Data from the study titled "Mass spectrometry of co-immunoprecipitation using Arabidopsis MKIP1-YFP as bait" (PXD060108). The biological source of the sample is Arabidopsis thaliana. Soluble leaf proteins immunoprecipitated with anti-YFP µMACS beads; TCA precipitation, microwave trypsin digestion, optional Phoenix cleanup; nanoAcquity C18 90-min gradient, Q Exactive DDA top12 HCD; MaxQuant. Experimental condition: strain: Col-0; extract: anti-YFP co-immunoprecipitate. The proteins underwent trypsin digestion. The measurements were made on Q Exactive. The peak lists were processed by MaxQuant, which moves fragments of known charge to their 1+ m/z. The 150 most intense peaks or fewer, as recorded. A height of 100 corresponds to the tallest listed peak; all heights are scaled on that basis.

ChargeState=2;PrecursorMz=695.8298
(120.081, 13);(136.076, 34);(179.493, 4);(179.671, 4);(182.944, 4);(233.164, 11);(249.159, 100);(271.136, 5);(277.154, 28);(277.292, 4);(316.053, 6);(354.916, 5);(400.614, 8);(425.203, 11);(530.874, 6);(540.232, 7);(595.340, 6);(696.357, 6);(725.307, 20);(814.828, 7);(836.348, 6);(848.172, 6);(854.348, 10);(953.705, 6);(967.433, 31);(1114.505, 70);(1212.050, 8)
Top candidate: YIFLENADYDK [99%]
PTMs: none | Molecular formula: C65H91N13O21 | Precursor error: -0.1 ppm | Residues the ladder does not order: Y1-I2, N6-A7, Y9-K11
Peak identities:
a(2) 249.159
y(9) 1114.505
Y immonium 136.076
y(8) 967.433
b(2) 277.154
y(6) 725.307
F immonium 120.081
y(3) 425.203
y(7) 854.348
y(4) 540.232
y(7)-H2O 836.348